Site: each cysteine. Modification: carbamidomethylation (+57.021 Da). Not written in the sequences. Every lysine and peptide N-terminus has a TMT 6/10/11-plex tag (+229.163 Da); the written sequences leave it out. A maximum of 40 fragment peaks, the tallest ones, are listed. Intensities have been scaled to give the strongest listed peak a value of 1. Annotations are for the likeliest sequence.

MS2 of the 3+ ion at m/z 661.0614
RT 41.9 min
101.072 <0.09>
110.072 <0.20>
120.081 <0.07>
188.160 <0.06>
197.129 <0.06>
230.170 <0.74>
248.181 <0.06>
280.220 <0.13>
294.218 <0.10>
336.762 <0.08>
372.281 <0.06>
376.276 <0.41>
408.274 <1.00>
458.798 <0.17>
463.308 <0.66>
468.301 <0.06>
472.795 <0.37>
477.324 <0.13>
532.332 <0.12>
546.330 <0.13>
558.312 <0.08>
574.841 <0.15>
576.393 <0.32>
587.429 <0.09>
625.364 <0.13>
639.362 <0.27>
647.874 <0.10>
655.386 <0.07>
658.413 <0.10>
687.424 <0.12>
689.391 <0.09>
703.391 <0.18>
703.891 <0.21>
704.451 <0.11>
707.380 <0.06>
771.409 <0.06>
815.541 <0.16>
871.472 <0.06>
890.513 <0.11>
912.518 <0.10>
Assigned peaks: 376.276 is y1, 463.308 is y2, 576.393 is y3, 704.451 is y4, 890.513 is y6, 587.429 is b1, 294.218 is b1++, 815.541 is b3, 408.274 is b3++, 472.795 is b4++, 546.330 is b5++, 574.841 is b6++, 639.362 is b7++, 703.391 is b8++, 687.424 is y4-NH3, 655.386 is p-NH3+++, 101.072 is imm(Q), 120.081 is imm(F), 230.170 is whole tag, 703.891 is b8++ 13C
Proposed sequence: KLDEFGEQLSK (near certain)
Chemical formula: C81[13C]12H152N17[15N]3O26; Calculated monoisotopic mass: 1980.1500 Da; Mass error: +6.2 ppm; Explained intensity: 73%; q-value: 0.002; Precursor neutral mass: 1980.162 Da; Termini: one end was not made by the enzyme; Order taken from the database: L2-D3

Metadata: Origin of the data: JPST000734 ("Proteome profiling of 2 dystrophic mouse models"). Organism of origin: Mus musculus. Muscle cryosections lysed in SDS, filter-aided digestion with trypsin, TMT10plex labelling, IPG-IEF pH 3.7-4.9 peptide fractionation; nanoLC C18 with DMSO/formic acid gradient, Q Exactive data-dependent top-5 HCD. Experimental condition: strain: C57BL/6 background; material: tibialis anterior muscle; health: mixed: healthy and Duchenne muscular dystrophy models; time: 16 weeks of age; multiplexed genotypes: wild type, mdx, mdx52 (3 mice each); fraction: IEF fraction 64. Peptides were produced with trypsin as the protease. How were the spectra acquired? On Q Exactive, using HCD.